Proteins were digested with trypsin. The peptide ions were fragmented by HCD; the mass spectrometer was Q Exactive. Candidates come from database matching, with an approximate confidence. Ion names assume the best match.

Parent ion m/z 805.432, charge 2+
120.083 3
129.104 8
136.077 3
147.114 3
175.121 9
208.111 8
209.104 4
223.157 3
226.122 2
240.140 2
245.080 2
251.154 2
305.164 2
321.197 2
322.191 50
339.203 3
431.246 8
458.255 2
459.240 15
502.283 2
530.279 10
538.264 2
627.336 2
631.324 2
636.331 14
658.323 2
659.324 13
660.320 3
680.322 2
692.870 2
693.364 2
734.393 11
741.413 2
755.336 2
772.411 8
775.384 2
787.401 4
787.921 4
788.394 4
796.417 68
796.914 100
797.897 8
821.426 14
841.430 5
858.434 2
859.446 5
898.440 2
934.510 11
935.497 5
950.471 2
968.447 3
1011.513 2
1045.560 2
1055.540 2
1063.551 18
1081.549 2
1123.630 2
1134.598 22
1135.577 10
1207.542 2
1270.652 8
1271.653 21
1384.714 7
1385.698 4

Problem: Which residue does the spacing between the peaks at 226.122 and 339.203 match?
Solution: Taking the difference yields 113.081, in agreement with leucine or isoleucine (L/I), residue mass 113.084.

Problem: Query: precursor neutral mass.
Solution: 1608.849 Da, where the mass equals 2 times (m/z − 1.00728).

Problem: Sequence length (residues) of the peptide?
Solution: It contains 14 residues.

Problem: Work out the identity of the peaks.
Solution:
796.914  precursor-NH3++
796.417  precursor-H2O++
322.191  y2
1134.598  y10
1271.653  y11
1063.551  y9
459.240  b4-NH3
636.331  y11++
821.426  y7
659.324  b6-NH3
734.393  y6
934.510  y8
530.279  b5-NH3
175.121  y1
208.111  b2-H2O
772.411  b7-NH3
1270.652  b12-H2O
1384.714  y12
859.446  b8-NH3
209.104  int HA
339.203  b3
120.083  immonium F
223.157  int IH-CO
538.264  y4
692.870  y12++
251.154  int IH
321.197  b3-H2O
458.255  b4-H2O
627.336  y11-H2O++
1045.560  y9-H2O
741.413  y13++
305.164  y2-NH3
226.122  b2

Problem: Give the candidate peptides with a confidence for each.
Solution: QPIHAELSPVTDFR
Probability: 0.99

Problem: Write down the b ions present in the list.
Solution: b2 and b3.

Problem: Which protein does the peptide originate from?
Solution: Splicing factor U2AF 35 kDa subunit (U2AF1, Q01081), residues 138 to 151.

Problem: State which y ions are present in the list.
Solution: y1, y2, y4, y6, y7, y8, y9, y10, y11, y12 and y13.

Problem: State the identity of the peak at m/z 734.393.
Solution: The ion y6 gives the peak at m/z 734.393; it corresponds to the last 6 residues (PVTDFR), charge 1+.